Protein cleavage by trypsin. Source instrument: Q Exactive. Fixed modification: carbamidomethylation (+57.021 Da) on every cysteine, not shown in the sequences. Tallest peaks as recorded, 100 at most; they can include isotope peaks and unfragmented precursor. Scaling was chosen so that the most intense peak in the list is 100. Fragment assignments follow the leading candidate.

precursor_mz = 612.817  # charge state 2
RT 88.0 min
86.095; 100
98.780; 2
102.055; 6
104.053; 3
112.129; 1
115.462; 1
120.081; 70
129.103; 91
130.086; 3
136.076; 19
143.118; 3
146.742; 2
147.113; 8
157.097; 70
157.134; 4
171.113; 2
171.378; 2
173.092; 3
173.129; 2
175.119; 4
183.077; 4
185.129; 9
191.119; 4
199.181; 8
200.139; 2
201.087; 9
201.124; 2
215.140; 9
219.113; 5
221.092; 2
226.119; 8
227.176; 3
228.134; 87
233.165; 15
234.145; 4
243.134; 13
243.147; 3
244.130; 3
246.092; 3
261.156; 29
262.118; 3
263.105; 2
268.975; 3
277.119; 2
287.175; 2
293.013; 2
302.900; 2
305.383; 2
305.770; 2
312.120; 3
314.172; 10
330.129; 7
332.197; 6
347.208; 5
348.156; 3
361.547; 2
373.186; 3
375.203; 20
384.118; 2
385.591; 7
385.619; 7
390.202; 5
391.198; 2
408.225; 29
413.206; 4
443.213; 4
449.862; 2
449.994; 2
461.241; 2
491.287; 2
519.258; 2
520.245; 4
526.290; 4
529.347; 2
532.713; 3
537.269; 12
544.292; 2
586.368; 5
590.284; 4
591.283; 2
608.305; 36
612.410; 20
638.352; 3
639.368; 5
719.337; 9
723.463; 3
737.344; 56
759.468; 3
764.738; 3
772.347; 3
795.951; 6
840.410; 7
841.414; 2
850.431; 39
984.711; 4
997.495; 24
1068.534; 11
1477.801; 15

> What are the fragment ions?
147.113: y1+; 261.156: y2+; 408.225: y3+; 537.269: y4+; 608.305: y5+; 737.344: y6+; 850.431: y7+; 997.495: y8+; 1068.534: y9+; 157.097: b1+; 228.134: b2+; 375.203: b3+; 130.086: y1-NH3+; 243.147: y2-H2O+; 244.130: y2-NH3+; 391.198: y3-NH3+; 519.258: y4-H2O+; 520.245: y4-NH3+; 719.337: y6-H2O+; 129.103: a1+; 200.139: a2+; 347.208: a3+; 173.092: EA-CO internal; 183.077: EA-H2O internal; 191.119: AF-CO internal; 201.087: EA internal; 215.140: LE-CO internal; 219.113: AF internal; 243.134: LE internal; 262.118: FN internal; 277.119: EF internal; 312.120: EAE-H2O internal; 314.172: LEA internal; 330.129: EAE internal; 332.197: AFL internal; 348.156: AEF internal; 390.202: FLE internal; 443.213: LEAE internal; 461.241: AFLE internal; 86.095: L/I immonium; 102.055: E immonium; 120.081: F immonium

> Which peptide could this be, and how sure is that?
(carb)-LAFLEAEFNK
Match confidence: fairly confident
Could also be: -

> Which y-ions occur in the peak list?
y1, y2, y3, y4, y5, y6, y7, y8 and y9.